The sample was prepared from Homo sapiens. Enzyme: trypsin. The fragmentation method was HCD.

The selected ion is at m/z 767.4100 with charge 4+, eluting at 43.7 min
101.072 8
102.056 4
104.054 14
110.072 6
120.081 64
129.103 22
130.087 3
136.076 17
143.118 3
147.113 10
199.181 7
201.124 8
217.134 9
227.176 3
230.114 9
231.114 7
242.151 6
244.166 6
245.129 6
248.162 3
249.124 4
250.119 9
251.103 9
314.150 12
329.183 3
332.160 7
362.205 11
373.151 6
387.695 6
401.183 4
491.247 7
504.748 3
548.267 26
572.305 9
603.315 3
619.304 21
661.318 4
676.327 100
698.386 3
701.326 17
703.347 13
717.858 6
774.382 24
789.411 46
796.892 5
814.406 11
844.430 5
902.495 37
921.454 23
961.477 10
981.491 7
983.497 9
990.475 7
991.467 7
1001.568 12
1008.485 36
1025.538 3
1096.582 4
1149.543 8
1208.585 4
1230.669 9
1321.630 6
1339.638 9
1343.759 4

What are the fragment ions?
- 101.072: imm Q
- 102.056: imm E
- 104.054: imm M
- 120.081: imm F
- 129.103: y(1)-H2O
- 130.087: y(1)-NH3
- 147.113: y(1)
- 199.181: internal-LL-CO
- 201.124: internal-SI
- 217.134: internal-PF-CO
- 227.176: internal-LL
- 230.114: internal-TQ
- 242.151: internal-LGA
- 245.129: internal-PF
- 248.162: y(2)
- 314.150: internal-FSP-H2O
- 329.183: internal-TQV
- 332.160: internal-FSP
- 362.205: y(3)
- 387.695: b(7)²⁺
- 491.247: y(4)
- 504.748: b(9)²⁺
- 548.267: y(5)
- 572.305: b(5)
- 603.315: internal-PFSIAS
- 619.304: y(6)
- 661.318: b(12)-H2O²⁺
- 676.327: y(7)
- 703.347: b(6)
- 717.858: b(13)-H2O²⁺
- 774.382: b(7)
- 789.411: y(8)
- 796.892: b(15)-H2O²⁺
- 902.495: y(9)
- 921.454: b(8)
- 990.475: b(9)-H2O
- 991.467: b(9)-NH3
- 1001.568: y(10)
- 1008.485: b(9)
- 1230.669: y(12)
- 1321.630: b(12)-H2O
- 1339.638: b(12)
- 1343.759: y(13)

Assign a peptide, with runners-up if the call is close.
KVETNMAFSPFSIASLLTQVLLGAGENTK, 99%

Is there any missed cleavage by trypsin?
1 altogether: after K1.

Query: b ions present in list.
b5, b6, b7, b8, b9 and b12.

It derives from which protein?
Plasma protease C1 inhibitor (SERPING1, P05155), residues 162 to 190.